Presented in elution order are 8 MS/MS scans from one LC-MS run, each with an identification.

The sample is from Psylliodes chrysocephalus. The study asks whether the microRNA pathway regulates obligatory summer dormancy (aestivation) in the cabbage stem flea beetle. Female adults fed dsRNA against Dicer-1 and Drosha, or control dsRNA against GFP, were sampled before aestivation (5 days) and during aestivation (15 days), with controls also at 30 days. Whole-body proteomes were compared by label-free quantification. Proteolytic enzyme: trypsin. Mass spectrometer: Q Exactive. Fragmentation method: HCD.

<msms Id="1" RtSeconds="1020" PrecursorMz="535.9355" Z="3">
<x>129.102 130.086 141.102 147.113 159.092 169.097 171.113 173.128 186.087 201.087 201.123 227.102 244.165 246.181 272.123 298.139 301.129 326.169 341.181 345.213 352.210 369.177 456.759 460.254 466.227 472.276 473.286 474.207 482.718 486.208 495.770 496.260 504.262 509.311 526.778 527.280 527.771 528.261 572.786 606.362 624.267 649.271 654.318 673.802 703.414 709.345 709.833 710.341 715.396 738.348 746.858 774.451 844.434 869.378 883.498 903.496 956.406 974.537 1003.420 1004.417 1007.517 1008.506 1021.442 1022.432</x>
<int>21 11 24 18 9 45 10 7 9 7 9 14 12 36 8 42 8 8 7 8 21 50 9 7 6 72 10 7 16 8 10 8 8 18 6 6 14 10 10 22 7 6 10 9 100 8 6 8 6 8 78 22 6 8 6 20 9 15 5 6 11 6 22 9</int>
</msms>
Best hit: IGQYHYEKDPEVK (99%)
Annotation: y12^2 (746.858), y4 (472.276), y2 (246.181), y1-H2O (129.102), y1 (147.113), y1-NH3 (130.086), y9^2 (572.786), b2 (171.113), y10^2 (654.318), y11-NH3^2 isotope (710.341), GQYH internal (486.208), y11-H2O^2 (709.345), y12-NH3^2 (738.348), PEV internal (326.169), KDP internal (341.181), y11-NH3^2 (709.833), y7 (844.434), y6 (715.396)

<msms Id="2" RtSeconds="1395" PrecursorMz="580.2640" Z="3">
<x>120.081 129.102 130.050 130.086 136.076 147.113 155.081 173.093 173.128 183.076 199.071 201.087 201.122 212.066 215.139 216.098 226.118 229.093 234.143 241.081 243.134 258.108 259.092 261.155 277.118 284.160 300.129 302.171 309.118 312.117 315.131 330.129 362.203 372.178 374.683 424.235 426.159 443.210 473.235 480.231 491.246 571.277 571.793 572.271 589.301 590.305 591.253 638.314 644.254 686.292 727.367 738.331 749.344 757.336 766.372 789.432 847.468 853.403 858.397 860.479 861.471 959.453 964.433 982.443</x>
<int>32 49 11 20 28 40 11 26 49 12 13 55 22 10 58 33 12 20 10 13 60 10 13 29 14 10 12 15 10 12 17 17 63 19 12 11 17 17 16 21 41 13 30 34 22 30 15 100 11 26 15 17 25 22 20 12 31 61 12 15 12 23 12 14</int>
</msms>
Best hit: LEEAEGGAESQFETNK (99%)
Annotation: y5 (638.314), y3 (362.203), y7 (853.403), b2 (243.134), a2 (215.139), EA internal (201.087), y1-H2O (129.102), y4 (491.246), y1 (147.113), SQ internal (216.098), imm. F (120.081), y2 (261.155), y3-NH3^2 (173.093), b7 (686.292), y6-NH3 (749.344), b8 (757.336), y6 (766.372), y1-NH3 (130.086), b3 (372.178), AEGG internal (315.131), EEA internal (330.129), b4 (443.210), y4-H2O (473.235), y8 (982.443), FE internal (277.118), EE internal (259.092), EE-H2O internal (241.081), EEA-H2O internal (312.117), y8-H2O (964.433), y6-H2O^2 (374.683), EA-H2O internal (183.076), AEG internal (258.108)

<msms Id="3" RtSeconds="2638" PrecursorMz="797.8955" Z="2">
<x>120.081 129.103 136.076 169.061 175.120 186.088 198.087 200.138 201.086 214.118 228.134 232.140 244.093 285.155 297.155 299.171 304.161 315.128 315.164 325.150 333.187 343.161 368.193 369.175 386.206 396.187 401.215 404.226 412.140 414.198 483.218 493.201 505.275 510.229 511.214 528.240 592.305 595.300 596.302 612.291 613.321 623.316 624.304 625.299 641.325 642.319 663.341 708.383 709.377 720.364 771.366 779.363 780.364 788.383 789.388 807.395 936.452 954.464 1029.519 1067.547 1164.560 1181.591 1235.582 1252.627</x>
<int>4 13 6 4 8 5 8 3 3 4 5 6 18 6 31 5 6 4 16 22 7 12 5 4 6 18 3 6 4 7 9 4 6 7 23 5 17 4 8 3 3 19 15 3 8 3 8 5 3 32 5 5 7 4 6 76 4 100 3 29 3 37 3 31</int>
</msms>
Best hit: EGGVANLFSGASTATGR (99%)
Annotation: y10 (954.464), y9 (807.395), y12 (1181.591), y8 (720.364), y13 (1252.627), y11 (1067.547), b6-NH3 (511.214), b4-H2O (325.150), b7-H2O (623.316), b5-H2O (396.187), b3 (244.093), y6 (592.305), a4 (315.164), b7-NH3 (624.304), b4 (343.161), y7 (663.341), y1 (175.120), b7 (641.325), b6-H2O (510.229), b5 (414.198), y3 (333.187), a5 (386.206), y4 (404.226), y5 (505.275), y2 (232.140), VAN internal (285.155), parent-NH3^2 (789.388), AN internal (186.088), NL internal (228.134), b8-NH3 (771.366), b6 (528.240), ANL internal (299.171), b2-H2O (169.061), imm. F (120.081), GGV internal (214.118), y10-H2O (936.452), y12-NH3 (1164.560), NL-CO internal (200.138)

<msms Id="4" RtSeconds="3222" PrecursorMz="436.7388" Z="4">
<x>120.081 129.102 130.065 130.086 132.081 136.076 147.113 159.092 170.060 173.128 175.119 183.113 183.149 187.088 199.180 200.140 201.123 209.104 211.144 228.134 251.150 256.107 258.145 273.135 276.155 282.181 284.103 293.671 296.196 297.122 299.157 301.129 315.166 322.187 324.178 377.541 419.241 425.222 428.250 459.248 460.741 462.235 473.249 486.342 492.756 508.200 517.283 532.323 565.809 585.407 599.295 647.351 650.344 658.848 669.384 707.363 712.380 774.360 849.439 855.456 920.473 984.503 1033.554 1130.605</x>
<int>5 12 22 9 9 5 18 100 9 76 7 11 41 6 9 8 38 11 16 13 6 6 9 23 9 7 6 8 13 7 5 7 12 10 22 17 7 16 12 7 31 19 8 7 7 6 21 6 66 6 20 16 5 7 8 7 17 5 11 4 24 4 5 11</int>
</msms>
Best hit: LSLNWPIAHLHWEK (99%)
Annotation: imm. W (159.092), a2 (173.128), y9^2 (565.809), PI-CO internal (183.149), b2 (201.123), y7^2 (460.741), y7 (920.473), NW-CO internal (273.135), y8^2 (517.283), y4 (599.295), y3 (462.235), y1 (147.113), y9^3 (377.541), y5 (712.380), PI internal (211.144), y6^2 (425.222), LN internal (228.134), b3-H2O (296.196), SLN internal (315.166), y1-H2O (129.102), b4 (428.250), y9 (1130.605), AH internal (209.104), y6 (849.439), b2-H2O (183.113), IAH internal (322.187), y1-NH3 (130.086), y2-H2O (258.145), y2 (276.155), PIAHLH internal (669.384), LN-CO internal (200.140), NW internal (301.129), PIA internal (282.181), PIAH internal (419.241), AHLH internal (459.248), y10^2 (658.848), y11-NH3^2 (707.363), HL internal (251.150), PIAHL internal (532.323), y8 (1033.554)

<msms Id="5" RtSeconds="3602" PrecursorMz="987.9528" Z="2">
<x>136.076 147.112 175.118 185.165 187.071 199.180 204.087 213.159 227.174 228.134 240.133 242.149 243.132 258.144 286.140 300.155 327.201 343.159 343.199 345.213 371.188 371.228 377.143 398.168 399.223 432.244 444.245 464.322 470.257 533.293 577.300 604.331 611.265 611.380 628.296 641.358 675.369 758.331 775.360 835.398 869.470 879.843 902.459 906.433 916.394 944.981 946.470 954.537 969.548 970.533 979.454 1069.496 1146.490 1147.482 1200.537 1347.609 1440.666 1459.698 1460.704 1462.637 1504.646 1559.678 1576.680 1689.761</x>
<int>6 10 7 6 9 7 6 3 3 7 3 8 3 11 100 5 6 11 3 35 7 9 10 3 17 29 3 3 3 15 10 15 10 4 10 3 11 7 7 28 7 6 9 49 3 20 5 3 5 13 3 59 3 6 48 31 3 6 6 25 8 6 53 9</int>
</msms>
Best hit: ADVINDFMYAC[Carbamidomethyl]AATSPTK (99%)
Annotation: b3 (286.140), y10 (1069.496), y14 (1576.680), y9 (906.433), y11 (1200.537), y3 (345.213), y12 (1347.609), y4 (432.244), y8 (835.398), y13 (1462.637), b4 (399.223), y6 (604.331), y5 (533.293), IND internal (343.159), a3 (258.144), y7 (675.369), y1 (147.112), b6-NH3 (611.265), NDF internal (377.143), b6 (628.296), b2 (187.071), y15 (1689.761), a4 (371.228), b7-NH3 (758.331), b7 (775.360), IN internal (228.134), VI-CO internal (185.165), y3-H2O (327.201), imm. Y (136.076), VI internal (213.159)

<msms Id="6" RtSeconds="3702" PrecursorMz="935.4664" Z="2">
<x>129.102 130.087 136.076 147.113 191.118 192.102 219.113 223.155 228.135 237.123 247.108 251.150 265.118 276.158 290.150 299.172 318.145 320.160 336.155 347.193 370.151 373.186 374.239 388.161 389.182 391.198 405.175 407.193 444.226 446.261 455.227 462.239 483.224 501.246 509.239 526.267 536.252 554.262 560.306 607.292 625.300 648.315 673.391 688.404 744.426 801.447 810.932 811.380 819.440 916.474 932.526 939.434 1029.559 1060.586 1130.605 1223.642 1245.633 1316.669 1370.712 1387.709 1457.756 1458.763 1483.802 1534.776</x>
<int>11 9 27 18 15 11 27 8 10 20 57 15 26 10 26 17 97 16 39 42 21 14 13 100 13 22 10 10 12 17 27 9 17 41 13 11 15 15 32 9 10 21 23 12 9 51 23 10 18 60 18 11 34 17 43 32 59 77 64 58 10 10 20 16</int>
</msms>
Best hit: YTAFAADTLDGALNVAEK (99%)
Annotation: b3-H2O (318.145), y13 (1316.669), y9 (916.474), y12 (1245.633), y14 (1387.709), b2-H2O (247.108), y8 (801.447), y11 (1130.605), y3 (347.193), b3 (336.155), y10 (1029.559), y5 (560.306), a4 (455.227), imm. Y (136.076), AF internal (219.113), b2 (265.118), AFA internal (290.150), y6 (673.391), TAFA internal (391.198), a2 (237.123), y1 (147.113), ALN internal (299.172), y4 (446.261), b4 (483.224), TAF internal (320.160), y15 (1534.776), b5 (554.262), b5-H2O (536.252), AF-CO internal (191.118), a5 (526.267), y1-H2O (129.102), b6 (625.300), LN internal (228.135), FAAD internal (405.175), y2 (276.158), y7 (744.426), y1-NH3 (130.087), b6-H2O (607.292)

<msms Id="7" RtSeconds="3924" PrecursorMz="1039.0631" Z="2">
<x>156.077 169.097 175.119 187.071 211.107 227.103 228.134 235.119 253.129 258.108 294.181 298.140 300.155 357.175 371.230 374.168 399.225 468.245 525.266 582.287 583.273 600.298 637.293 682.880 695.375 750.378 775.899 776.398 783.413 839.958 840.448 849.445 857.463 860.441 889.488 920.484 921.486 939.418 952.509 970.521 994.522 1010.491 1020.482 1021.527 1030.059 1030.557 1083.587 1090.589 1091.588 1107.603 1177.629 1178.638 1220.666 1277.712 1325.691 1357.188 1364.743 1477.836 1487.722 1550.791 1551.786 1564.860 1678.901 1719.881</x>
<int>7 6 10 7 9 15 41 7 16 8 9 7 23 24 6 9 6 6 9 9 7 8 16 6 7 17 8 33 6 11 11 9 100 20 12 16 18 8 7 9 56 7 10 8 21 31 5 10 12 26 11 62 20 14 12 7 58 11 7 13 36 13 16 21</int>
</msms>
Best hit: EGIVNSISVALHPTANWLR (99%)
Annotation: y7 (857.463), y10 (1178.638), y12 (1364.743), y8 (994.522), parent-NH3^2 (1030.557), y9 (1107.603), b3 (300.155), parent-H2O^2 (1030.059), b12 (1220.666), y15 (1678.901), y11 (1277.712), y14 (1564.860), y16^2 (889.488), y9-NH3 isotope (1091.588), y15^2 (839.958), y13 (1477.836), y1 (175.119), y9-NH3 (1090.589), b6-H2O (582.287), b10 (970.521), b6 (600.298), HP internal (235.119), b10-H2O (952.509), b2 (187.071), b7-H2O (695.375), b6-NH3 (583.273), b4 (399.225), a4 (371.230), y12^2 (682.880)

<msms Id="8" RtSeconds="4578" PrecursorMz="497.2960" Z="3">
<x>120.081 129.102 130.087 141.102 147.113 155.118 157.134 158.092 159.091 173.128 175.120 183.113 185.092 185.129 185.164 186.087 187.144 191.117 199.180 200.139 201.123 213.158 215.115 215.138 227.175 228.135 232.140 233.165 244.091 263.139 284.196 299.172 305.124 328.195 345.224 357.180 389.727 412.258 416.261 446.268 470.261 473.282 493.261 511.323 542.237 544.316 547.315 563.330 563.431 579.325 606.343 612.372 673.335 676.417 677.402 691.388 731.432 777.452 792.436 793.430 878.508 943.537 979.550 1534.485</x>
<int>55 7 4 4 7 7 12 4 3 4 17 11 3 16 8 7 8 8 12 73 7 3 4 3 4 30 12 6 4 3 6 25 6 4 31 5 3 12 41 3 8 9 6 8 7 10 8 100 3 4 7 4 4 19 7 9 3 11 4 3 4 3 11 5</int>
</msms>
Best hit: NIALVTTTIFALGR (99%)
Annotation: y5 (563.330), a2 (200.139), imm. F (120.081), y4 (416.261), y3 (345.224), b2 (228.135), b3 (299.172), y6 (676.417), y1 (175.120), IA internal (185.129), y2 (232.140), b4 (412.258), IA-CO internal (157.134), y7 (777.452), VT-H2O internal (183.113), y9 (979.550), b5 (511.323), LV-CO internal (185.164), TI-CO internal (187.144), VT internal (201.123), ALV internal (284.196), y1-NH3 (158.092), b6 (612.372), VT-CO internal (173.128), y8 (878.508), y2-NH3 (215.115), y3-NH3 (328.195), TI internal (215.138), LV internal (213.158)